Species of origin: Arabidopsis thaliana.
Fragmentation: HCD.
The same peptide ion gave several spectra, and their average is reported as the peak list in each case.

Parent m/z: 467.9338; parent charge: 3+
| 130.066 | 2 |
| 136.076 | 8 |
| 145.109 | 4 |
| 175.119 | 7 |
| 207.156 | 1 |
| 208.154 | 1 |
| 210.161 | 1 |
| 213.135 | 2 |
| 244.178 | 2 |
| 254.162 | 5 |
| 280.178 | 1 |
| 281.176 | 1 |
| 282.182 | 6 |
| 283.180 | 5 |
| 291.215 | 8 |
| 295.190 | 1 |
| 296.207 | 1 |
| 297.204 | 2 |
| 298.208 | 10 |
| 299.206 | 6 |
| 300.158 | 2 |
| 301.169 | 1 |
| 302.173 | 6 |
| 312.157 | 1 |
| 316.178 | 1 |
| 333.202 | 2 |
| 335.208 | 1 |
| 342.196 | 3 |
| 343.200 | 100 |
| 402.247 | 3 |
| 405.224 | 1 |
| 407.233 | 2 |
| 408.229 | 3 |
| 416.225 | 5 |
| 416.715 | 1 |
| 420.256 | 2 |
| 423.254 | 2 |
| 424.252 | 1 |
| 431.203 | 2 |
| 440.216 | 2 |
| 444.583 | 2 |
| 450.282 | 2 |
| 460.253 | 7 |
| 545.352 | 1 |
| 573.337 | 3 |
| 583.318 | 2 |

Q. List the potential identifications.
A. (+144.10)-VSELFVYEK(+144.10) - near certain

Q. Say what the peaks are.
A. 136.076 [Imm-Y], 145.109 [cleaved tag], 244.178 [b1], 291.215 [y1], 402.247 [y2-H2O], 420.256 [y2], 460.253 [b3], 573.337 [b4], 583.318 [y3]